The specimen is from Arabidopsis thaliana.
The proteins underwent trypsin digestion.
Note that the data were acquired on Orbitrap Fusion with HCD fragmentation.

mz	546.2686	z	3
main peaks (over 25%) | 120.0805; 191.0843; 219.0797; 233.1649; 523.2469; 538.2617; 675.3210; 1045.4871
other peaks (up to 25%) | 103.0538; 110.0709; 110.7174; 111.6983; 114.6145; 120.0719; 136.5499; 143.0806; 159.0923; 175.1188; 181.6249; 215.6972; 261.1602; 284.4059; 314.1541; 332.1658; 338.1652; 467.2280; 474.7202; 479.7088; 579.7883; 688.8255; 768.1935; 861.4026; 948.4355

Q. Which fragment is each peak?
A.
- y(1), 175.1188
- y(3), 467.2280
- y(4), 538.2617
- y(5), 675.3210
- y(5)^2, 338.1652
- y(6), 861.4026
- y(7), 948.4355
- y(7)^2, 474.7202
- y(8), 1045.4871
- y(8)^2, 523.2469
- y(9)^2, 579.7883
- y(11)^2, 688.8255
- b(2), 261.1602
- a(2), 233.1649
- internal-SM-28, 191.0843
- internal-SM, 219.0797
- internal-LSM-18, 314.1541
- internal-LSM, 332.1658
- H immonium, 110.0709
- F immonium, 120.0805
- W immonium, 159.0923

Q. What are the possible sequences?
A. FLSMLPSWHAYER, 0.99

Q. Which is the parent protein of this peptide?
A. Long-chain-fatty-acid--[acyl-carrier-protein] ligase AEE15, chloroplastic (AAE15, Q8W471), residues 323 to 335 (other genes whose proteins hold it: 7).

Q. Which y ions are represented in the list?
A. y1, y3, y4, y5, y6, y7, y8, y9 and y11.

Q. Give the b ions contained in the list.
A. b2.

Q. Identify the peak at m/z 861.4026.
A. m/z 861.4026 represents y(6), namely the last 6 residues (WHAYER), charge 1+.